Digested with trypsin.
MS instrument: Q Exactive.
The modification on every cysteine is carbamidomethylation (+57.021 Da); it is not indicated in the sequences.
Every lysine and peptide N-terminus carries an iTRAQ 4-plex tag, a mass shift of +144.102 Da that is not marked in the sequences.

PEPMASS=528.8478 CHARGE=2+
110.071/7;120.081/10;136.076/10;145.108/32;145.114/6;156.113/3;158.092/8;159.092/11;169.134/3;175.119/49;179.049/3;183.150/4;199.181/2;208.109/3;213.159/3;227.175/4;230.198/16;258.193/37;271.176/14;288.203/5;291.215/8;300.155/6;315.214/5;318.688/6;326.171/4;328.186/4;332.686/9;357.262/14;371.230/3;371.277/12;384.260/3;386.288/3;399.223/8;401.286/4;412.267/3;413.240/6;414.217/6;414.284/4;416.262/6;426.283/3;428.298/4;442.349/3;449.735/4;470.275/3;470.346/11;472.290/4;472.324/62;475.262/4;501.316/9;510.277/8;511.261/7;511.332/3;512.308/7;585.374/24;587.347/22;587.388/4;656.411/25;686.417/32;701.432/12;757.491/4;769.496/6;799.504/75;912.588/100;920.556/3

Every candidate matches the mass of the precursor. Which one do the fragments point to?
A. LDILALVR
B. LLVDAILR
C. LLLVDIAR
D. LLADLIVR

Selected: B, LLVDAILR. A count of matched b and y ions gives 3 for A, 13 for B, 5 for C and 5 for D.

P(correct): 0.99
Annotated peaks: 175.119 (y1); 288.203 (y2); 401.286 (y3); 472.324 (y4); 587.347 (y5); 686.417 (y6); 799.504 (y7); 258.193 (b1); 371.277 (b2); 470.346 (b3); 585.374 (b4); 656.411 (b5); 769.496 (b6); 158.092 (y1-NH3); 271.176 (y2-NH3); 384.260 (y3-NH3); 230.198 (a1); 442.349 (a3); 199.181 (int. IL-CO); 213.159 (int. LV); 227.175 (int. IL); 300.155 (int. DAI); 328.186 (int. LVD); 399.223 (int. LVDA); 413.240 (int. DAIL); 145.108 (tag ion)